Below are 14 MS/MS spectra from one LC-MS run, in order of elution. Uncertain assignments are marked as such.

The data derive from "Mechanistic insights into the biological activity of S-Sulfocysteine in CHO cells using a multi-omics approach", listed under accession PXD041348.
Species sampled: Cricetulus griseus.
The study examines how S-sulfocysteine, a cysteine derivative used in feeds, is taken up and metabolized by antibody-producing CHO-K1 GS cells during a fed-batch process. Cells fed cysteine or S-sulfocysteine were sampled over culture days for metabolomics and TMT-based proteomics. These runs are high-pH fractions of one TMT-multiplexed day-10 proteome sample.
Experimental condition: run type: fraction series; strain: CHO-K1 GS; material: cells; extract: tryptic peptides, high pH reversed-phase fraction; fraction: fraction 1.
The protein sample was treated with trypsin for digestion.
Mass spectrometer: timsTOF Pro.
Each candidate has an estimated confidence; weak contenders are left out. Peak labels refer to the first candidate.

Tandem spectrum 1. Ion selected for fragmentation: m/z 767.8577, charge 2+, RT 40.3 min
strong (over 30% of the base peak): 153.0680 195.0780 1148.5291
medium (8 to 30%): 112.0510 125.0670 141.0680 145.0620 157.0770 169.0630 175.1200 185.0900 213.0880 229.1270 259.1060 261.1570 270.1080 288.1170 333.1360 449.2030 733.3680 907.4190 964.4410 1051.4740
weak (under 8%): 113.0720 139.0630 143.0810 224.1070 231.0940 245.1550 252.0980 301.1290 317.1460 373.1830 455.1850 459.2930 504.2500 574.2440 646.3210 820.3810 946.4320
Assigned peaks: 143.0810 = int AA | 145.0620 = int SG | 175.1200 = y1 | 185.0900 = int PS | 213.0880 = b2-H2O | 231.0940 = b2 | 270.1080 = b3-H2O | 288.1170 = b3 | 317.1460 = int SSAA | 504.2500 = y5 | 646.3210 = y7 | 733.3680 = y8 | 820.3810 = y9 | 907.4190 = y10 | 946.4320 = y11-H2O | 964.4410 = y11 | 1051.4740 = y12 | 1148.5291 = y13
Call: (ac)-STGVPSGSSSAAAGSNR
ID confidence: almost certain, 99%
Calculated mass: 1533.7019 Da
Share of listed intensity explained: 48%
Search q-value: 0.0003
Taxon: Cricetulus griseus
Measured neutral mass: 1533.701 Da

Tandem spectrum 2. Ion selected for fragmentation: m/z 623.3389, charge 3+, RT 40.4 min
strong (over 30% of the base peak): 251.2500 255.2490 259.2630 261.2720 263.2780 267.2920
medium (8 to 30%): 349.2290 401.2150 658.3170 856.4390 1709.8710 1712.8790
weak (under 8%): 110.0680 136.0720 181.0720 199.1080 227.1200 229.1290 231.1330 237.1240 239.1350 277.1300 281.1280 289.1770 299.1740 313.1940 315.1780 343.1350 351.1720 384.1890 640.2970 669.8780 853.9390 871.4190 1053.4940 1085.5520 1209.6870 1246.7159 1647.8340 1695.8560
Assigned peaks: 384.1890 = y3-NH3 | 401.2150 = y3 | 640.2970 = y5-H2O | 658.3170 = y5 | 669.8780 = b7++
Call: (tmtpro)-GK(tmtpro)ETADQEPER
ID confidence: highly likely, 90%
Calculated mass: 1866.9933 Da
Share of listed intensity explained: 6%
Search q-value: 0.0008
Measured neutral mass: 1866.995 Da

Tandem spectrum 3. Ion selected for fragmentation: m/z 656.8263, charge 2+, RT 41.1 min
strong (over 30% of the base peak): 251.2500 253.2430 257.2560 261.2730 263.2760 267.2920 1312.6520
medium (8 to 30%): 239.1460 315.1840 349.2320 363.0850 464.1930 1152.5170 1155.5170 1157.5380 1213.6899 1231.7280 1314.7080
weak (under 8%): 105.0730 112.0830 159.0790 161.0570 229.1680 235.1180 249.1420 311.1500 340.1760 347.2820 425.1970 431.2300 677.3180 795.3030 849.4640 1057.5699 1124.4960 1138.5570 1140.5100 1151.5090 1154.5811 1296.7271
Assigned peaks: 464.1930 = y3 | 849.4640 = b5 | 1138.5570 = b7 | 1312.6520 = p
Call: (tmtpro)-TLSQDEC(cam)R
ID confidence: highly likely, 90%
Calculated mass: 1311.6414 Da
Share of listed intensity explained: 16%
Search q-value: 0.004
Measured neutral mass: 1311.638 Da

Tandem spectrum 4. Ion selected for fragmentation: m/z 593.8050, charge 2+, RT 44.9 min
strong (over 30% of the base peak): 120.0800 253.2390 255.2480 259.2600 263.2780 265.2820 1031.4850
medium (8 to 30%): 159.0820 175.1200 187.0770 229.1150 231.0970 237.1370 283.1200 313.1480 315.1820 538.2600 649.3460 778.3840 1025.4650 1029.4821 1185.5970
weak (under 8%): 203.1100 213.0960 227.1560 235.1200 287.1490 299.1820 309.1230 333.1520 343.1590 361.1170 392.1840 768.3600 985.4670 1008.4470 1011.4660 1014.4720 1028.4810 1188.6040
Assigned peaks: 120.0800 = imm(F) | 175.1200 = y1 | 538.2600 = y4 | 649.3460 = b3 | 768.3600 = y6 | 778.3840 = b4
Call: (tmtpro)-NTEEFSR
ID confidence: highly likely, 90%
Calculated mass: 1185.5951 Da
Share of listed intensity explained: 12%
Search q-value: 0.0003
Measured neutral mass: 1185.595 Da

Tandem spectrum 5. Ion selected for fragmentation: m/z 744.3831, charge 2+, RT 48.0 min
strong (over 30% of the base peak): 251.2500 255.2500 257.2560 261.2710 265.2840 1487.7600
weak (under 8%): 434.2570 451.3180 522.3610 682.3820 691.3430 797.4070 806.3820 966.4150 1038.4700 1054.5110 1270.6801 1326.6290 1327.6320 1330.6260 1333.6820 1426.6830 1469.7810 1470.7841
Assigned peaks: 434.2570 = b1 | 451.3180 = y1 | 522.3610 = y2 | 682.3820 = y3 | 797.4070 = y4 | 806.3820 = b5 | 966.4150 = b6 | 1054.5110 = y7 | 1487.7600 = p
Call: (tmtpro)-EAADDC(cam)AK(tmtpro)
ID confidence: highly likely, 90%
Calculated mass: 1486.7583 Da
Share of listed intensity explained: 32%
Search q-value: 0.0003
Measured neutral mass: 1486.752 Da

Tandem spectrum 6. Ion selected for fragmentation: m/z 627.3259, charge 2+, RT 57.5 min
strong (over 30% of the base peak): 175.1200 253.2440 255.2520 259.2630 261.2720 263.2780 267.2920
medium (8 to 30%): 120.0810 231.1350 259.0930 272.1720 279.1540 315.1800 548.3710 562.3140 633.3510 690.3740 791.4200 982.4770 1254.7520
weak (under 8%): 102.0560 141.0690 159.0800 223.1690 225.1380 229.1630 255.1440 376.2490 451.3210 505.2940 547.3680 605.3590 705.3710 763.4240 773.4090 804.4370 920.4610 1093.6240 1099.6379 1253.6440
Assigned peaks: 102.0560 = imm(E) | 120.0810 = imm(F) | 175.1200 = y1 | 255.1440 = y2-NH3 | 272.1720 = y2 | 376.2490 = b1 | 982.4770 = b7 | 1253.6440 = p
Call: (tmtpro)-AGFEASDPR
ID confidence: more likely than not, 70%
Close rivals: other [less likely, 30%]
Measured neutral mass: 1252.637 Da

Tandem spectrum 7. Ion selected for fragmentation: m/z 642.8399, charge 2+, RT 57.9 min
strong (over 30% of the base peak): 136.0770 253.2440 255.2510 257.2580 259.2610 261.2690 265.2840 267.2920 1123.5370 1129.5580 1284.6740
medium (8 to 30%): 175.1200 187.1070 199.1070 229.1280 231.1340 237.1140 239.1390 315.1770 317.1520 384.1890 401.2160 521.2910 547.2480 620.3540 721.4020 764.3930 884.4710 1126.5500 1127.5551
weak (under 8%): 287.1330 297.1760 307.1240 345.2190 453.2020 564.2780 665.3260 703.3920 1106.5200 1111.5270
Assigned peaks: 136.0770 = imm(Y) | 175.1200 = y1 | 287.1330 = y2-NH3 | 384.1890 = y3-NH3 | 401.2160 = y3 | 521.2910 = b2 | 547.2480 = y4-NH3 | 564.2780 = y4 | 620.3540 = b3 | 665.3260 = y5 | 703.3920 = b4-H2O | 721.4020 = b4 | 764.3930 = y6 | 884.4710 = b5 | 1284.6740 = p
Call: (tmtpro)-TDVTYPER
ID confidence: almost certain, 99%
Calculated mass: 1283.6682 Da
Share of listed intensity explained: 25%
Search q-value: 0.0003
Taxon: Cricetulus griseus
Measured neutral mass: 1283.665 Da

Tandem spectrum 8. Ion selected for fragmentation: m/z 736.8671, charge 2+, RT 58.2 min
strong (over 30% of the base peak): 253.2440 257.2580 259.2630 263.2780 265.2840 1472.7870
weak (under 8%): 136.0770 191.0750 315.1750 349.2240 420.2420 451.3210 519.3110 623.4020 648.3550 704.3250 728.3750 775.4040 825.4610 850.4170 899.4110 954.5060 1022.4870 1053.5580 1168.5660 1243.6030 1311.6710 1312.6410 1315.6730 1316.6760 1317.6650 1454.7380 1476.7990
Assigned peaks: 136.0770 = imm(Y) | 420.2420 = b1 | 775.4040 = y7 | 899.4110 = b5
Call: (tmtpro)-DYDSNLNATR
ID confidence: highly likely, 90%
Calculated mass: 1471.7228 Da
Share of listed intensity explained: 2%
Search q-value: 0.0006
Measured neutral mass: 1471.720 Da
Likely interfering peptide: (tmtpro)-DVESDTAK(tmtpro), charge 2, m/z 736.91; its peaks: 451.3210 = y1 | 519.3110 = b2 | 623.4020 = y3 | 648.3550 = b3 | 825.4610 = y5 | 850.4170 = b5 | 954.5060 = y6

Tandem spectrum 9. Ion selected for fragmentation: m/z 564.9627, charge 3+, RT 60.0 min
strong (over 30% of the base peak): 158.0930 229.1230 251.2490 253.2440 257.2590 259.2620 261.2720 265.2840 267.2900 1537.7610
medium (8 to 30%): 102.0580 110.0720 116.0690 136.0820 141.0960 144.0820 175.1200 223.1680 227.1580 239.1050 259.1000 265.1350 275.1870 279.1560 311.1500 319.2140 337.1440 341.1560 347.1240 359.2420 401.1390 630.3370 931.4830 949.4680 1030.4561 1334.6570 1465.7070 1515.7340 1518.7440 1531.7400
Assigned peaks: 158.0930 = y1-NH3 | 175.1200 = y1 | 229.1230 = y4-NH3++ | 359.2420 = y3 | 931.4830 = y8 | 1334.6570 = b9
Call: (tmtpro)-EGRDETNLDLAR
ID confidence: highly likely, 90%
Calculated mass: 1691.8763 Da
Share of listed intensity explained: 14%
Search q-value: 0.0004
Measured neutral mass: 1691.866 Da

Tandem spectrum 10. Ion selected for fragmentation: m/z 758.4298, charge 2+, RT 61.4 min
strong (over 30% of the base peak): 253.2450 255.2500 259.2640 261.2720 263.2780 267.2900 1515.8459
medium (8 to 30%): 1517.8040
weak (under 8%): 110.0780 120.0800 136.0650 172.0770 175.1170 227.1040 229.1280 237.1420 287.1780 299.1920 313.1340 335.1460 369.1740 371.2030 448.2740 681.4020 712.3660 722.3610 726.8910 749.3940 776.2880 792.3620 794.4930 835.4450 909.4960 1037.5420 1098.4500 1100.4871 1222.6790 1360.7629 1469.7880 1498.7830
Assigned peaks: 681.4020 = y3 | 722.3610 = b4 | 794.4930 = y4 | 835.4450 = b5 | 1515.8459 = p
Call: (tmtpro)-SSQDITEK(tmtpro)
ID confidence: highly likely, 90%
Calculated mass: 1514.8437 Da
Share of listed intensity explained: 27%
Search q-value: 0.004
Measured neutral mass: 1514.845 Da

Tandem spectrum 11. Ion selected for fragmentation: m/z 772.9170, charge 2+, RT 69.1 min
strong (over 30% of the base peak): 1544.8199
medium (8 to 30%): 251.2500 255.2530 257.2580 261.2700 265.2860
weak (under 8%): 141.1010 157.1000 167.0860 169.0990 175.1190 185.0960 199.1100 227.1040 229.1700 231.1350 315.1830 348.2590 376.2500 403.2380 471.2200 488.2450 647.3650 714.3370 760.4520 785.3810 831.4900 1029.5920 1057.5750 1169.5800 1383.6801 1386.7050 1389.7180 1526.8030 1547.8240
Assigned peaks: 175.1190 = y1 | 348.2590 = a1 | 376.2500 = b1 | 471.2200 = y4-NH3 | 488.2450 = y4 | 647.3650 = b4 | 714.3370 = y6 | 760.4520 = b5 | 785.3810 = y7 | 831.4900 = b6 | 1029.5920 = a8 | 1057.5750 = b8 | 1169.5800 = y11 | 1544.8199 = p
Call: (tmtpro)-APSSLAPEPESR
ID confidence: highly likely, 90%
Calculated mass: 1543.8167 Da
Share of listed intensity explained: 54%
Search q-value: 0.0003
Measured neutral mass: 1543.819 Da

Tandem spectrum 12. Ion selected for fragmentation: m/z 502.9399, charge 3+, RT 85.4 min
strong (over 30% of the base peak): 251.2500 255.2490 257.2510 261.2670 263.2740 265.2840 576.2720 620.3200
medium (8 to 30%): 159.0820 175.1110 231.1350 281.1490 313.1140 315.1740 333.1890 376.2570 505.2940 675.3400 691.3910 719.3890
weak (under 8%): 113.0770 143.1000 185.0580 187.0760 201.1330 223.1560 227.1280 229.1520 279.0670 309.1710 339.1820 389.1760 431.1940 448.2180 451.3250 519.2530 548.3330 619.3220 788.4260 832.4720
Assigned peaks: 315.1740 = y3-H2O | 333.1890 = y3 | 376.2570 = b1 | 431.1940 = y4-NH3 | 448.2180 = y4 | 505.2940 = b2 | 519.2530 = y5 | 576.2720 = y6 | 620.3200 = b3 | 675.3400 = y7 | 691.3910 = a4 | 719.3890 = b4 | 788.4260 = y8 | 832.4720 = b5
Call: (tmtpro)-AEDVLVGADSAR
ID confidence: almost certain, 99%
Calculated mass: 1505.8010 Da
Share of listed intensity explained: 37%
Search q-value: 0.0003
Measured neutral mass: 1505.798 Da

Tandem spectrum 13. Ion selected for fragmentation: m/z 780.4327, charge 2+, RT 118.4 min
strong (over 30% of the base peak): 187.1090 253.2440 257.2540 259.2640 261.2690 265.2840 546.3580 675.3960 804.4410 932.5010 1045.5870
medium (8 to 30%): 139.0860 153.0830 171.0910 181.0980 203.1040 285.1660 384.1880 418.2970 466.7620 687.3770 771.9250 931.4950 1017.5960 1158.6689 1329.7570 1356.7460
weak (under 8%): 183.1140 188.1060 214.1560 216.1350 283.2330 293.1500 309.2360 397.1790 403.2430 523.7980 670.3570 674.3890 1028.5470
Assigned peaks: 187.1090 = y2 | 384.1880 = y4-H2O | 418.2970 = b1 | 546.3580 = b2 | 675.3960 = b3 | 771.9250 = p-NH3++ | 804.4410 = b4 | 932.5010 = b5 | 1017.5960 = a6 | 1028.5470 = b6-NH3 | 1045.5870 = b6 | 1158.6689 = b7 | 1356.7460 = b9-NH3
Call: (tmtpro)-LQEEQLLNTPA
ID confidence: almost certain, 99%
Calculated mass: 1558.8527 Da
Share of listed intensity explained: 43%
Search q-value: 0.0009
Measured neutral mass: 1558.851 Da

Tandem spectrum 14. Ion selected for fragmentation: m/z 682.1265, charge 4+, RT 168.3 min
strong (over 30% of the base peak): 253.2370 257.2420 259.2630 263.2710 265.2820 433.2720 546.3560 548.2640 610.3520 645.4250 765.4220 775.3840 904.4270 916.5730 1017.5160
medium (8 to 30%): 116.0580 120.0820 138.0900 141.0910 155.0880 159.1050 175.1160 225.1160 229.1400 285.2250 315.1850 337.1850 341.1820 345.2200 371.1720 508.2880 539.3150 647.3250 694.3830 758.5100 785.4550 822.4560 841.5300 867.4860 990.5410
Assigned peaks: 120.0820 = imm(F) | 175.1160 = y1 | 508.2880 = y4 | 539.3150 = b2 | 610.3520 = b3 | 822.4560 = y7 | 867.4860 = b6 | 990.5410 = y9
Call: (tmtpro)-SFAVGTLAESIQGLGPASVQFVSR
ID confidence: highly likely, 90%
Calculated mass: 2724.4771 Da
Share of listed intensity explained: 13%
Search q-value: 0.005
Measured neutral mass: 2724.477 Da
Likely interfering peptide: (tmtpro)-QIVLTGILEQVVNC(cam)R, charge 3, m/z 682.72; its peaks: 546.3560 = b2 | 548.2640 = y4 | 645.4250 = b3 | 647.3250 = y5 | 758.5100 = b4 | 775.3840 = y6 | 904.4270 = y7 | 916.5730 = b6 | 1017.5160 = y8